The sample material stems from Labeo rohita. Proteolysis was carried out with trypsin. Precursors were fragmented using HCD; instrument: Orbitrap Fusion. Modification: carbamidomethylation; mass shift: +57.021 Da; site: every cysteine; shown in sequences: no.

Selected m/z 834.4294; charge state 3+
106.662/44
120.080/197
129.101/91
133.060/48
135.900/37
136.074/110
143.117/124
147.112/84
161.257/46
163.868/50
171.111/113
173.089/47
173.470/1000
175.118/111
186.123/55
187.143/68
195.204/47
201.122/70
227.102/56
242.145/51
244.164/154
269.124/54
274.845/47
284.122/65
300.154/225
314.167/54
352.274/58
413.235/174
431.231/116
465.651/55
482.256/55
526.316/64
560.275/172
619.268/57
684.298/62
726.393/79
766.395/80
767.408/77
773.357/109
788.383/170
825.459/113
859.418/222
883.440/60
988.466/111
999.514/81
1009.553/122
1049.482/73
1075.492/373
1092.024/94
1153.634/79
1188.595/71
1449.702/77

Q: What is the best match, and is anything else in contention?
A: AVELLAEVVQSSSLSEADIEQQR
Posterior probability: 99%

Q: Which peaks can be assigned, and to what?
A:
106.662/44 [n/a]
120.080/197 [n/a]
129.101/91 [n/a]
133.060/48 [n/a]
135.900/37 [n/a]
136.074/110 [n/a]
143.117/124 [a2]
147.112/84 [n/a]
161.257/46 [n/a]
163.868/50 [n/a]
171.111/113 [b2]
173.089/47 [n/a]
173.470/1000 [n/a]
175.118/111 [y1]
186.123/55 [n/a]
187.143/68 [n/a]
195.204/47 [n/a]
201.122/70 [n/a]
227.102/56 [n/a]
242.145/51 [n/a]
244.164/154 [n/a]
269.124/54 [n/a]
274.845/47 [n/a]
284.122/65 [n/a]
300.154/225 [b3]
314.167/54 [internal LAE]
352.274/58 [n/a]
413.235/174 [b4]
431.231/116 [y3]
465.651/55 [n/a]
482.256/55 [n/a]
526.316/64 [b5]
560.275/172 [y4]
619.268/57 [n/a]
684.298/62 [n/a]
726.393/79 [b7]
766.395/80 [n/a]
767.408/77 [n/a]
773.357/109 [n/a]
788.383/170 [y6]
825.459/113 [b8]
859.418/222 [y7]
883.440/60 [n/a]
988.466/111 [y8]
999.514/81 [n/a]
1009.553/122 [n/a]
1049.482/73 [n/a]
1075.492/373 [y9]
1092.024/94 [n/a]
1153.634/79 [n/a]
1188.595/71 [y10]
1449.702/77 [n/a]

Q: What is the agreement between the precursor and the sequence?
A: The m/z calculates to 834.4292, so the error is +0.3 ppm.

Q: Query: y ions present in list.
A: y1, y3, y4, y6, y7, y8, y9 and y10.